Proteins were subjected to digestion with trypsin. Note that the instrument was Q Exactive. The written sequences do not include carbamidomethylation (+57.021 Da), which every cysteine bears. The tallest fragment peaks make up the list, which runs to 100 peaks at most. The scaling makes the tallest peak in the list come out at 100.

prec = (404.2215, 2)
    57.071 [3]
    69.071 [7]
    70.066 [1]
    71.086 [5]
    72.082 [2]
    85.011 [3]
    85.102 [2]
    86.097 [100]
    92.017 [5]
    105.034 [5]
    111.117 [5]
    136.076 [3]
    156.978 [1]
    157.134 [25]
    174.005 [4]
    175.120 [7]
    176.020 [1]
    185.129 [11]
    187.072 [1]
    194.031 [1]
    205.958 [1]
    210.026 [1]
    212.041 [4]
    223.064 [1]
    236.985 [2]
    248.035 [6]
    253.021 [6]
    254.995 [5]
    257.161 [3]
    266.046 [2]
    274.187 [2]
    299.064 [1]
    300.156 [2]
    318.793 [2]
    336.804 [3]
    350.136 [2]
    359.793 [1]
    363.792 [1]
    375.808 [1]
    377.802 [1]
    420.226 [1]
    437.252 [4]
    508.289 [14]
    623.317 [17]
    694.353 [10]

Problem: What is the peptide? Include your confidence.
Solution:
1. IADAYVR - 0.99

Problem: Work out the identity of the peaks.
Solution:
m/z 72.08: Imm-V
m/z 86.10: Imm-L/I
m/z 136.08: Imm-Y
m/z 157.13: a2
m/z 175.12: y1
m/z 185.13: b2
m/z 187.07: int(AD)
m/z 257.16: y2-17
m/z 274.19: y2
m/z 300.16: b3
m/z 350.14: int(DAY)
m/z 420.23: y3-17
m/z 437.25: y3
m/z 508.29: y4
m/z 623.32: y5
m/z 694.35: y6